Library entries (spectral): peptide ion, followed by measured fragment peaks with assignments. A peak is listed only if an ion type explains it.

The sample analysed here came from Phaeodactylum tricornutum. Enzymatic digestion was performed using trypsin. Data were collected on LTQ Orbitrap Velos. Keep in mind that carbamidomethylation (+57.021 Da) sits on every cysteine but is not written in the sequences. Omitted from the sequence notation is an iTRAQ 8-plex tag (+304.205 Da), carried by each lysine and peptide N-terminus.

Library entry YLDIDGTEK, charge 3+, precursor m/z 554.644
102.06	95	E immonium
136.08	97	Y immonium
201.12	119	internal LD-28
229.12	167	internal LD
305.21	150	cleaved tag
360.71	56	y4-18^2+
418.22	33	y5-18^2+
440.28	71	a1
451.32	582	y1
468.27	453	b1
562.35	115	y2-18
580.36	318	y2
681.40	74	y3
696.38	999	b3
720.42	71	y4-18
738.43	135	y4
809.47	100	b4
835.44	95	y5-18
853.45	119	y5
924.50	118	b5
981.52	99	b6
1064.56	44	b7-18
Probability correct: 0.99

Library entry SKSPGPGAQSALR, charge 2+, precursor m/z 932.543
175.12	351	y1
364.25	53	a1
392.24	129	b1
446.27	57	y4
574.33	55	y5
709.91	39	b9^2+
753.42	43	b10^2+
782.41	51	y8-17
796.53	48	a2
799.45	144	y8
824.53	75	b2
856.47	118	y9
893.58	78	b3-18
911.57	59	b3
924.03	68	parent-17^2+
936.49	151	y10-17
953.52	702	y10
1022.53	42	y11-18
1023.52	68	y11-17
1040.55	354	y11
1472.84	63	y12
1558.90	44	b11-18
1559.87	999	b11-17
Probability correct: 0.99

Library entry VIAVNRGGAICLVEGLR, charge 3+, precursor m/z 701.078
158.09	50	y1-17
175.12	212	y1
328.20	32	y3-17
345.23	223	y3
376.28	64	a1
404.28	436	b1
474.27	58	y4
479.31	71	b6^2+
517.36	111	b2
571.84	32	b9^2+
572.35	32	b9^2+ isotope
573.34	47	y5
588.40	115	b3
686.42	72	y6
687.48	38	b4
695.07	42	parent-18^3+
695.40	68	parent-17^3+
708.40	100	b11^2+
764.95	164	b12^2+
792.93	203	y15^2+
814.49	51	b13^2+
814.98	73	b13^2+ isotope
846.45	117	y7
849.48	744	y16^2+
879.00	119	b14^2+
899.01	999	b15-17^2+
907.51	84	b15^2+
959.54	66	y8
1087.58	38	y10
1144.61	128	y11
Probability correct: 0.99

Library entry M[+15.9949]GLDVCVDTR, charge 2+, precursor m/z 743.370
276.17	433	y2
452.25	42	b1
622.36	15	b3
711.37	999	parent-64^2+
734.36	75	parent-18^2+
737.39	59	b4
749.36	64	y6
836.44	20	b5
1034.48	36	y9
1210.57	293	b8
Probability correct: 0.99

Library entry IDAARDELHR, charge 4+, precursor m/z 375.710
110.07	16	H immonium
175.12	70	y1
213.13	18	y3^2+
312.18	34	y2
323.17	39	y8^3+
361.52	40	y9^3+
418.29	54	b1
425.26	16	y3
448.74	66	y7^2+
473.76	13	b6^2+
484.26	237	y8^2+
532.76	32	y9-18^2+
533.26	80	y9-17^2+
538.29	33	b7^2+
541.77	999	y9^2+
669.33	14	y5
Probability correct: 0.99